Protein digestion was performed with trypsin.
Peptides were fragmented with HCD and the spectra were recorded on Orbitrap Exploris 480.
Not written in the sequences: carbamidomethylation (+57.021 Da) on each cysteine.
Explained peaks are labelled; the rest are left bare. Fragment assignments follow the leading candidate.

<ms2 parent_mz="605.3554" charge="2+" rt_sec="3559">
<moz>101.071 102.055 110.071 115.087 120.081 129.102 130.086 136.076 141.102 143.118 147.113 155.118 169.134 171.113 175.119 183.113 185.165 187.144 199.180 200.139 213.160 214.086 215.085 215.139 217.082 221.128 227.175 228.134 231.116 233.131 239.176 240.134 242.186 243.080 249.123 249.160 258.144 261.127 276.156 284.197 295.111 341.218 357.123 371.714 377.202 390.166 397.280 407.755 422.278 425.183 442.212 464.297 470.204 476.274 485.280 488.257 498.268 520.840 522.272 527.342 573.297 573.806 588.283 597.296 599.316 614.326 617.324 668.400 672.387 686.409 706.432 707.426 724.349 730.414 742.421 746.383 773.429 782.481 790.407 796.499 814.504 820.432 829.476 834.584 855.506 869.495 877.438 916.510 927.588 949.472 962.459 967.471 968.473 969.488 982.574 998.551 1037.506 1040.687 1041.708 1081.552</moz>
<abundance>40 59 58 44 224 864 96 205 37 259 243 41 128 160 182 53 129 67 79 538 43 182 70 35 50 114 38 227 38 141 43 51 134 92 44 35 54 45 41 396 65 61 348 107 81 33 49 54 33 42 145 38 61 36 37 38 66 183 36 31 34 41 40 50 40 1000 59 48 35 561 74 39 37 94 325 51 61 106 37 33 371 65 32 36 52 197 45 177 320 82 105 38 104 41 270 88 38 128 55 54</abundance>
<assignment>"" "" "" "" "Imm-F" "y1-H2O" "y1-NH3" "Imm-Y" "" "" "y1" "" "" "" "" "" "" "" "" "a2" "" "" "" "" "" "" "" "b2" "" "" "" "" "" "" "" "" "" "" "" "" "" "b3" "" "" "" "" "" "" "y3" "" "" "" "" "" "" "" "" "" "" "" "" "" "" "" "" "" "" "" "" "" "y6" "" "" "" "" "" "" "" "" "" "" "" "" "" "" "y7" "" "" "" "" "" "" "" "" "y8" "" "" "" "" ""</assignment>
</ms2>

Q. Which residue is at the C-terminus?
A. Lysine, i.e. K.

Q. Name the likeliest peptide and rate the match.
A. NILYANVFKK 0.95
Probably co-isolated: GIIIKPLVTEK (2+, m/z 605.89): b2 171.113, y2 276.156, b3 284.197, y3 377.202, b4 397.280, y4 476.274, y6 686.409, y7 814.504, b8 834.584, y8 927.588